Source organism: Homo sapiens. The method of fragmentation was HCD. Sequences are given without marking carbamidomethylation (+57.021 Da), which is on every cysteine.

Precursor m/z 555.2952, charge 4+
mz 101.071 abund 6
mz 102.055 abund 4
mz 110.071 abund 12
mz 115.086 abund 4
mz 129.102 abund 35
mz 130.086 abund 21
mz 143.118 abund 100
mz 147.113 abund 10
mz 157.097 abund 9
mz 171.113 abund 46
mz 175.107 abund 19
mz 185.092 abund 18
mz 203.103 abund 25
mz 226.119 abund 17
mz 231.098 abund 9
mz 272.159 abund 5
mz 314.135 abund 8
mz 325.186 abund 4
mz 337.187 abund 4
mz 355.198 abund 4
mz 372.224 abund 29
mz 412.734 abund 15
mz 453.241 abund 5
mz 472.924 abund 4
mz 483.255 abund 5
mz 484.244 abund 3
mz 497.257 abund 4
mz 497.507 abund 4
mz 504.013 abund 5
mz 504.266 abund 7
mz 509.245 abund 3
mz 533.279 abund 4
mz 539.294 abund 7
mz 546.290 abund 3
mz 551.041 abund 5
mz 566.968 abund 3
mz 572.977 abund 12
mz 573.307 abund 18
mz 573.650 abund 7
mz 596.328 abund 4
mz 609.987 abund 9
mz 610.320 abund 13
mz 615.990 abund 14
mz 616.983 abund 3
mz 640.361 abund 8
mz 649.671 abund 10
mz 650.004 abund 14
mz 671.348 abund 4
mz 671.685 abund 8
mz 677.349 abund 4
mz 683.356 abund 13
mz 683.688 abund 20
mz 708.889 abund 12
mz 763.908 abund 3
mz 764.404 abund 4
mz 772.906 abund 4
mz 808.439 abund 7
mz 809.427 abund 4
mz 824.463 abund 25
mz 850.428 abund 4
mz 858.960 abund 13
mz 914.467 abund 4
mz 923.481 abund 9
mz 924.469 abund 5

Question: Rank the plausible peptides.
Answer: {"AVTTETAQHAQGAKPQVQPQK": 0.99}

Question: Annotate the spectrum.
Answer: imm(Q) 101.071, imm(E) 102.055, imm(H) 110.071, y1-H2O 129.102, y1-NH3 130.086, a2 143.118, y1 147.113, b2 171.113, int(TT-CO) 175.107, int(TT-H2O) 185.092, int(TT) 203.103, int(PQ) 226.119, int(TE) 231.098, b3 272.159, int(PQV) 325.186, b4-H2O 355.198, y3 372.224, y7 2+ 412.734, y13 3+ 472.924, y4-NH3 483.255, b5-H2O 484.244, y15 3+ 539.294, p-NH3 4+ 551.041, y16 3+ 572.977, y16 3+ isotope 573.307, y11-NH3 2+ 596.328, y17 3+ 615.990, y12 2+ 640.361, y18 3+ 649.671, y18 3+ isotope 650.004, y19 3+ 683.356, y19 3+ isotope 683.688, y13 2+ 708.889, y14-NH3 2+ 764.404, y15 2+ 808.439, y7 824.463, y16 2+ 858.960, y17-H2O 2+ 914.467, y17 2+ 923.481

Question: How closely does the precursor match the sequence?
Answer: Error in ppm: +0.7 (calculated m/z 555.2948).

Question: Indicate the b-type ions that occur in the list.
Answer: b2 and b3.

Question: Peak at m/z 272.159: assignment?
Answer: m/z 272.159 is labelled b3, which refers to the first 3 residues (AVT), charge 1+.